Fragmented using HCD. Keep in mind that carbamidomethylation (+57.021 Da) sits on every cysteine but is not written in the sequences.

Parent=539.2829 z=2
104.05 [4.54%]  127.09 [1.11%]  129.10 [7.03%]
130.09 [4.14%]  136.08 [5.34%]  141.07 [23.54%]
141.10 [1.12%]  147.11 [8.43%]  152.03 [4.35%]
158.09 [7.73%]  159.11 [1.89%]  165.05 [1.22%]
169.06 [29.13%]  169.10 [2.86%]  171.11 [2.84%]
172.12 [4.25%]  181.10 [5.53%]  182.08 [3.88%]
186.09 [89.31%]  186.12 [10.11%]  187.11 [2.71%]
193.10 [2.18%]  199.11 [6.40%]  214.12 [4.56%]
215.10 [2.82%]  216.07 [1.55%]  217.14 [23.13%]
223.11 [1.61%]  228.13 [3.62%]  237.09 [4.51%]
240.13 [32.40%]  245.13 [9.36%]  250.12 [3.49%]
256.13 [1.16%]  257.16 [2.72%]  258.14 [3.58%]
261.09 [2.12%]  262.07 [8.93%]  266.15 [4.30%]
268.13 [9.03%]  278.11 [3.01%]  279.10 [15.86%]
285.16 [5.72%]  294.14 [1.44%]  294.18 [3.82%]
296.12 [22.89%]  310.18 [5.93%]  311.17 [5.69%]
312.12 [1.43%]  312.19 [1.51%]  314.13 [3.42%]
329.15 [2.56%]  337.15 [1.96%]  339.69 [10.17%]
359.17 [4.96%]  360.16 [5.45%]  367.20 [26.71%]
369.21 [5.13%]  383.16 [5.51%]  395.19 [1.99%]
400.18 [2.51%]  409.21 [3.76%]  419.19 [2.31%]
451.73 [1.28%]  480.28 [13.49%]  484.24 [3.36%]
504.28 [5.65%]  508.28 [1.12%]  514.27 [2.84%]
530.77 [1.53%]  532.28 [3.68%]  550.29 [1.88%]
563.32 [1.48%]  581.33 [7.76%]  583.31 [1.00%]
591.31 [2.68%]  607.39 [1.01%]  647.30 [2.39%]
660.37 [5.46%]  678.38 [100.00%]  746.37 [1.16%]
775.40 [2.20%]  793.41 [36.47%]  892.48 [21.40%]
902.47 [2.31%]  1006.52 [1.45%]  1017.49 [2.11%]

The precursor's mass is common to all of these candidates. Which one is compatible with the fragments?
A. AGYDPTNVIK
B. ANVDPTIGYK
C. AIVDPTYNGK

B, ANVDPTIGYK. The b and y ion matches total 2 for A, 13 for B and 2 for C.

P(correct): 0.99
Peak identities: 129.10: y1-H2O, 130.09: y1-NH3, 136.08: imm Y, 147.11: y1, 158.09: a2, 169.06: b2-NH3, 171.11: int(IG), 181.10: int(PT-H2O), 186.09: b2, 186.12: int(NV-CO), 187.11: int(VD-CO), 199.11: int(PT), 214.12: int(NV), 215.10: int(VD), 257.16: a3, 268.13: b3-NH3, 285.16: b3, 296.12: int(DPT-H2O), 310.18: y2, 314.13: int(DPT), 329.15: int(NVD), 339.69: y6^2+, 367.20: y3, 369.21: int(PTIG), 383.16: b4-NH3, 400.18: b4, 480.28: y4, 530.77: precursor-NH3^2+, 532.28: int(PTIGY), 563.32: y5-H2O, 581.33: y5, 660.37: y6-H2O, 678.38: y6, 775.40: y7-H2O, 793.41: y7, 892.48: y8, 1006.52: y9